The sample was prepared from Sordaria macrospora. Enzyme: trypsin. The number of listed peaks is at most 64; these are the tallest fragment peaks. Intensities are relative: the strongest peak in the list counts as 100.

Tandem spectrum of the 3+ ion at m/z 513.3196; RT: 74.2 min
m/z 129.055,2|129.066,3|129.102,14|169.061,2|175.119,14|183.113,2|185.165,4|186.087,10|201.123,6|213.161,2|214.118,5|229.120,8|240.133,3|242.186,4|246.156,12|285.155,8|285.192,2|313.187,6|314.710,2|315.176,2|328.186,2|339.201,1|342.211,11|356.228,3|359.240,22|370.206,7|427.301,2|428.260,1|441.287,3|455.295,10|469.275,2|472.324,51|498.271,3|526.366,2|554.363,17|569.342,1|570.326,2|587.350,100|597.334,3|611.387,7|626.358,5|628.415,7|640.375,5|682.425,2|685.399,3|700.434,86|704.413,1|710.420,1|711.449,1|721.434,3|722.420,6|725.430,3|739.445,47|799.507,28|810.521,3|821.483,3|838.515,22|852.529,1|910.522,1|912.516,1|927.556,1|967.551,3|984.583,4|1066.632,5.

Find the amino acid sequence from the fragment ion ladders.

The neutral mass calculated from the precursor m/z 513.3196 and charge 3+ is 1536.937 Da.

y series, read from the C-terminus, starting from water plus a proton (19.018):
y1 175.119: +156.101 = R
y2 246.156: +71.037 = A
y3 359.240: +113.084 = L/I
y4 472.324: +113.084 = L/I
y5 587.350: +115.026 = D
y6 700.434: +113.084 = L/I
y7 799.507: +99.073 = V
y8 927.556: +128.049 = Q
y9 984.583: +57.027 = G
Difference between MH+ and the last y ion: 553.36 = residues left unassigned

b ions: N-terminus first, starting mass one proton (1.007):
b2 242.186: +241.179 = possibly K + L/I
b(n) 356.228: +114.042 = maybe N, or G + G
b(n) 455.295: +99.067 = V
b(n) 554.363: +99.068 = V
b(n) 611.387: +57.024 = G
b(n) 739.445: +128.058 = Q
b(n) 838.515: +99.070 = V
b(n) 1066.632: +228.117 = possibly D + L/I, or E + V

Partial sequence: <241.179><114.042>VVGQVLDLLAR. L stands for leucine or isoleucine, which have the same mass.

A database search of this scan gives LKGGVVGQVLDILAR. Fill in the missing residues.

- LK: calculated 241.179, observed 241.179
- GG: calculated 114.043, observed 114.042
Peptide mass: 1536.935 Da (calculated).

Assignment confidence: highly likely
Peaks accounted for:
- 175.119: y1
- 185.165: internal-VL-28
- 186.087: internal-GQ
- 201.123: internal-LD-28
- 213.161: internal-VL
- 214.118: internal-GGV
- 229.120: internal-LD
- 242.186: b2
- 246.156: y2
- 285.155: internal-VGQ
- 313.187: internal-GGVV
- 328.186: internal-VLD
- 339.201: b4-17
- 342.211: y3-17
- 356.228: b4
- 359.240: y3
- 427.301: a5
- 455.295: b5
- 472.324: y4
- 526.366: a6
- 554.363: b6
- 569.342: y5-18
- 570.326: y5-17
- 587.350: y5
- 611.387: b7
- 640.375: y13-17^2
- 682.425: b14^2
- 700.434: y6
- 704.413: y14-17^2
- 711.449: a8
- 721.434: b8-18
- 722.420: b8-17
- 739.445: b8
- 799.507: y7
- 810.521: a9
- 821.483: b9-17
- 838.515: b9
- 927.556: y8
- 967.551: y9-17
- 984.583: y9
- 1066.632: b11